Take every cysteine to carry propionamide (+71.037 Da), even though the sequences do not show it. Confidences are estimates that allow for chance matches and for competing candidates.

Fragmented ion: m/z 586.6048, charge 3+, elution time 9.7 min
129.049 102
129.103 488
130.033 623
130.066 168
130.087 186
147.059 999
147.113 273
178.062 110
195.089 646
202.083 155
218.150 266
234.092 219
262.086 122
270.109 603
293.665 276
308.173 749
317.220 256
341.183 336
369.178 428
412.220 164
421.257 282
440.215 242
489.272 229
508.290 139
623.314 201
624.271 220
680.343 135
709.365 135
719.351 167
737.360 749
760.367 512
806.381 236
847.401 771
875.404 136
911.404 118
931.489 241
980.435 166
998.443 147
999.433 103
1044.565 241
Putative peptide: GHIISDGGCSCPGDVAK
Assignment confidence: very strong
Mods: only the fixed ones; Elemental formula: C71H116N22O26S2; Intensity explained: 69%; Organism: Homo sapiens; Residues whose order the peaks leave open: G1-H2, G13-D14
Ions assigned:
y1-H2O: 129.103
y1-NH3: 130.087
y1: 147.113
b2: 195.089
y2: 218.150
CS-CO internal: 234.092
CS internal: 262.086
PGD internal: 270.109
y6++: 293.665
b3: 308.173
y3: 317.220
PGDV internal: 369.178
b4: 421.257
PGDVA internal: 440.215
y5: 489.272
b5: 508.290
b6: 623.314
b7: 680.343
a8: 709.365
b8-H2O: 719.351
b8: 737.360
y7: 760.367
y8: 847.401
b9: 911.404
b10-H2O: 980.435
b10: 998.443

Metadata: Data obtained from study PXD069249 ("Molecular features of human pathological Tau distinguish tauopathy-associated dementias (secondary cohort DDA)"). This one is from Homo sapiens. Recorded for this sample: material: brain tissue, Brodmann area 39; extract: sarkosyl-insoluble fraction; clinical group: progressive supranuclear palsy. The sample was digested using trypsin. Instrument = Q Exactive HF; fragmentation = HCD.